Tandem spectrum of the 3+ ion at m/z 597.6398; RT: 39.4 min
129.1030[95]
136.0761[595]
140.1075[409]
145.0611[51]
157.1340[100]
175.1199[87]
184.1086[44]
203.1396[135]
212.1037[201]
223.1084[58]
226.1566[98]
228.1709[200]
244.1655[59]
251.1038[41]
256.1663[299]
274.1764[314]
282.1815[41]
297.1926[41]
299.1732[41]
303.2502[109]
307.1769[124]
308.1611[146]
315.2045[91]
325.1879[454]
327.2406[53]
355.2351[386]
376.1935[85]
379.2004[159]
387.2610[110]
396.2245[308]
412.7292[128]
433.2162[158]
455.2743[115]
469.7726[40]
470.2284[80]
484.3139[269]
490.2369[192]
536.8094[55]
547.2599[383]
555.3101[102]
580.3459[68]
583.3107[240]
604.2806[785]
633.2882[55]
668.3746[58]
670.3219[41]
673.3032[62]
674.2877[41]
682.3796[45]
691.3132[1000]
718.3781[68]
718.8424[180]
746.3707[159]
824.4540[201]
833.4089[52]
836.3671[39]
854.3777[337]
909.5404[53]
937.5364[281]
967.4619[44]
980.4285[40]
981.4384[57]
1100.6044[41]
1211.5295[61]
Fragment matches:
  136.0761 imm. Y
  145.0611 int SG
  157.1340 a(1)
  175.1199 y(1)
  223.1084 int YS-CO
  226.1566 int PK
  228.1709 a(2)
  251.1038 int YS
  256.1663 b(2)
  282.1815 b(5)-NH3(2+)
  327.2406 a(3)
  355.2351 b(3)
  376.1935 y(4)
  412.7292 b(7)(2+)
  433.2162 y(5)
  470.2284 int PKED
  490.2369 y(6)
  547.2599 y(7)
  583.3107 int PKEDI
  604.2806 y(8)
  670.3219 y(14)(2+)
  673.3032 y(9)-H2O
  674.2877 y(9)-NH3
  691.3132 y(9)
  718.8424 y(15)(2+)
  746.3707 int PKEDIY
  824.4540 b(7)
  836.3671 y(10)-H2O
  854.3777 y(10)
  909.5404 a(8)
  937.5364 b(8)
  967.4619 y(11)
  1100.6044 b(9)
  1211.5295 y(13)
Candidate sequences:
1. K[+56.0262]AVPKEDIYSGGGGGGSR | strong
2. [+56.0262]-KAVPKEDIYSGGGGGGSR | very weak
The fragments leave the site open.
PTMs: propionylation on K1
Chemical formula: C76H123N23O27
Calculated monoisotopic mass: 1789.8959 Da
Precursor error: +0.9 ppm
Cleavages seen: 13 of 17
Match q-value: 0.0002
Protein match: Heterogeneous nuclear ribonucleoprotein A0 (HNRNPA0, Q13151)
Species: Homo sapiens
Precursor neutral mass: 1789.898 Da
Residues the ladder does not order: K1-A2, E6-D7, G15-S17

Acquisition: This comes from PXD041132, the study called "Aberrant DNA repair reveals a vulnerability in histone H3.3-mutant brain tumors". Source organism: Homo sapiens. Conditions of this sample: strain: U2OS; material: cells (histone gel bands from total extract). The protease here was trypsin. Instrument = Q Exactive HF; fragmentation = HCD.